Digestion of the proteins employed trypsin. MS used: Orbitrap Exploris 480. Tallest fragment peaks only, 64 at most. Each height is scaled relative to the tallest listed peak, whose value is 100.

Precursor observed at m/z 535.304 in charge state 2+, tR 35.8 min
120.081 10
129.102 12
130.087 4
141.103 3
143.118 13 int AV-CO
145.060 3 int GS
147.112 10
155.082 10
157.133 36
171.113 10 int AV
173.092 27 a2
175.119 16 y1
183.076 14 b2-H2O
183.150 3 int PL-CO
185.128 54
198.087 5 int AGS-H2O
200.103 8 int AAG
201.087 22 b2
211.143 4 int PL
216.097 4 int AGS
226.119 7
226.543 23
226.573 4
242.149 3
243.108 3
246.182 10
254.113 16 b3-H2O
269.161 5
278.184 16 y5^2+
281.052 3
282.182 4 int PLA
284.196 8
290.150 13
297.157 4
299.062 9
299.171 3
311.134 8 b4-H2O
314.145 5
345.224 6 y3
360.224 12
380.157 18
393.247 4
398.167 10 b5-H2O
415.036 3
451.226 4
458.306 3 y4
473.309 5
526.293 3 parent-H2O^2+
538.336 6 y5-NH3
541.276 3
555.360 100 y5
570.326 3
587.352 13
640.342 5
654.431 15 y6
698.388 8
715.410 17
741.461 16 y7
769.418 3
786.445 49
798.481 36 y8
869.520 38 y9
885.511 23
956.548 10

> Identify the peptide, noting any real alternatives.
#1 EAAGSVPLAVR	0.99
Probable co-eluting peptide: LAVAQNLNVK [z=2] - y1 = 147.11, b2 = 185.13, y2 = 246.18, b3 = 284.20, y3 = 360.22, y4 = 473.31, y5 = 587.35, y6 = 715.41, y7 = 786.45, y8 = 885.51, y9 = 956.55